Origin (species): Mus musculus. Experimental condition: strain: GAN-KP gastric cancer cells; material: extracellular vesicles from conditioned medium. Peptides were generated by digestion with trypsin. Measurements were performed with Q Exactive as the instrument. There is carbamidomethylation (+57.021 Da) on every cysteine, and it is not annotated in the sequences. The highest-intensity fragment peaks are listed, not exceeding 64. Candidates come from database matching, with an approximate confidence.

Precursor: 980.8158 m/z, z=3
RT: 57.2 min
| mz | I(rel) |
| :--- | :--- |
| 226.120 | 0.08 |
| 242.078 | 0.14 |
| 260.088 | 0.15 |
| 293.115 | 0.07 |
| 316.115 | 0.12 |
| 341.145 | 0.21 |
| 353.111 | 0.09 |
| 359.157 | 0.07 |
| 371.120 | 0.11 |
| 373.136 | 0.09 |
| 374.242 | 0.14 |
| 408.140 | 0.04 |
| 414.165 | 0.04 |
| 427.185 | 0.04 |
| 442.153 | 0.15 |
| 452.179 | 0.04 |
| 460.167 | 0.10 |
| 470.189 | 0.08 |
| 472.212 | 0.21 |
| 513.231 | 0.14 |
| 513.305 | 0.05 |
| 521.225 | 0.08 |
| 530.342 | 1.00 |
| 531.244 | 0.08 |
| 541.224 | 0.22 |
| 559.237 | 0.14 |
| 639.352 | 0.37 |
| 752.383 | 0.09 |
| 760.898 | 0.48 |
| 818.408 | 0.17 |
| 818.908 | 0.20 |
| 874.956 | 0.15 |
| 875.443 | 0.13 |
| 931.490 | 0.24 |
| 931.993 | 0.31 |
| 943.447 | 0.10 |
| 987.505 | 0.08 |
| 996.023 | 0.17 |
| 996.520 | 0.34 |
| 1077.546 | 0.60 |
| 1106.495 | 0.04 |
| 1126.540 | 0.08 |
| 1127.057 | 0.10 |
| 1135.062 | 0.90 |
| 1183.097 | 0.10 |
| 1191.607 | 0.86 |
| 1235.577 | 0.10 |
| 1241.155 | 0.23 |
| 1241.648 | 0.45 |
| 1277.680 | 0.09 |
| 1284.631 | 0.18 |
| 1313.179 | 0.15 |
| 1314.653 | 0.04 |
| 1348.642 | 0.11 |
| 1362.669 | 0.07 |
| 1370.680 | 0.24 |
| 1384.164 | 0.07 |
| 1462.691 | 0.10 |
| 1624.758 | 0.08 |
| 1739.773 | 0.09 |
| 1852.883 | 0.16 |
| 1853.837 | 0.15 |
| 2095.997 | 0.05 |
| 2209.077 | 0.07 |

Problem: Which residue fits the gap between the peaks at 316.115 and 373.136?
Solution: A difference of 57.021 is observed; it matches glycine (G), residue mass 57.021.

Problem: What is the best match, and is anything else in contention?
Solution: AEDGSVIDYELIDQDARELYDAGVKR
Est. probability: 99%
Alternatives: none

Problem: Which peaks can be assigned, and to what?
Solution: 530.342 = y5, 639.352 = y11(2+), 760.898 = y13(2+), 818.408 = y14(2+), 874.956 = y15(2+), 931.490 = y16(2+), 996.023 = y17(2+), 1077.546 = y18(2+), 1135.062 = y19(2+), 1191.607 = y20(2+), 1241.155 = y21(2+), 1313.179 = y23(2+), 1370.680 = y24(2+), 316.115 = b3, 373.136 = b4, 460.167 = b5, 559.237 = b6, 752.383 = y13-NH3(2+), 987.505 = y17-NH3(2+), 1126.540 = y19-NH3(2+), 1183.097 = y20-NH3(2+), 442.153 = b5-H2O, 541.224 = b6-H2O, 531.244 = a6, 242.078 = internal-DGS-H2O, 260.088 = internal-DGS, 293.115 = internal-YE, 359.157 = internal-DGSV, 408.140 = internal-DYE, 521.225 = internal-IDYE, 818.908 = y14(2+)+i, 931.993 = y16(2+)+i, 996.520 = y17(2+)+i, 1241.648 = y21(2+)+i

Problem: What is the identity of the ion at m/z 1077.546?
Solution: That peak, m/z 1077.546, is y18(2+): the last 18 residues (YELIDQDARELYDAGVKR), charge 2+.

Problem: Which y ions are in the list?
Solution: y5, y11, y13, y14, y15, y16, y17, y18, y19, y20, y21, y23 and y24.

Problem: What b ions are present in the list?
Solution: b3, b4, b5 and b6.

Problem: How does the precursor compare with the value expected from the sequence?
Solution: Using the theoretical m/z of 980.8122, one obtains an error of +3.6 ppm.